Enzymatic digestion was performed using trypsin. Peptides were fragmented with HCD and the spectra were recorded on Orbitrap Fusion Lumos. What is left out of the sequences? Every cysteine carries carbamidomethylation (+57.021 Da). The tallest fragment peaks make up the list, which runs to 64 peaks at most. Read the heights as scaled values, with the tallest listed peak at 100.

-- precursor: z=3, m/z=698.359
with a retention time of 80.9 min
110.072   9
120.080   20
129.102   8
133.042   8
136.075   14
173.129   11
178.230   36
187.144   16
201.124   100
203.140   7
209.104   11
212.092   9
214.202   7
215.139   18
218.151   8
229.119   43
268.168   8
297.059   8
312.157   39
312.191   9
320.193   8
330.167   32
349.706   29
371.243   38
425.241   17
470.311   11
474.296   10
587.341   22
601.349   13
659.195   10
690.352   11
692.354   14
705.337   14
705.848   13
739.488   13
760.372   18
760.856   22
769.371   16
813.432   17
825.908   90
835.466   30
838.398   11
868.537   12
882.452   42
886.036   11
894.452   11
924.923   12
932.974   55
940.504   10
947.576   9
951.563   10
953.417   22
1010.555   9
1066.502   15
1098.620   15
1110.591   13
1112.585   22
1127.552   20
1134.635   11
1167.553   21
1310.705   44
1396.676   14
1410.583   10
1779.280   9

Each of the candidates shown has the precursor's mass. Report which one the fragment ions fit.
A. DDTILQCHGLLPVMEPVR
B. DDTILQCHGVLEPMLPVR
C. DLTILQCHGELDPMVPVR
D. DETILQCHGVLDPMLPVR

Pick C, DLTILQCHGELDPMVPVR. In terms of matched b and y ions, the counts are 1 for A, 1 for B, 14 for C and 1 for D.

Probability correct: 0.99
Matched peaks: 371.243 y3 | 470.311 y4 | 601.349 y5 | 349.706 y6²⁺ | 813.432 y7 | 1112.585 y10 | 705.337 y12²⁺ | 769.371 y13²⁺ | 825.908 y14²⁺ | 882.452 y15²⁺ | 932.974 y16²⁺ | 229.119 b2 | 330.167 b3 | 1167.553 b10 | 760.372 y13-H2O²⁺ | 760.856 y13-NH3²⁺ | 312.157 b3-H2O | 425.241 b4-H2O | 201.124 a2 | 692.354 prec-H2O³⁺ | 187.144 int(LT-CO) | 215.139 int(LT) | 110.072 imm H | 133.042 imm C(cam)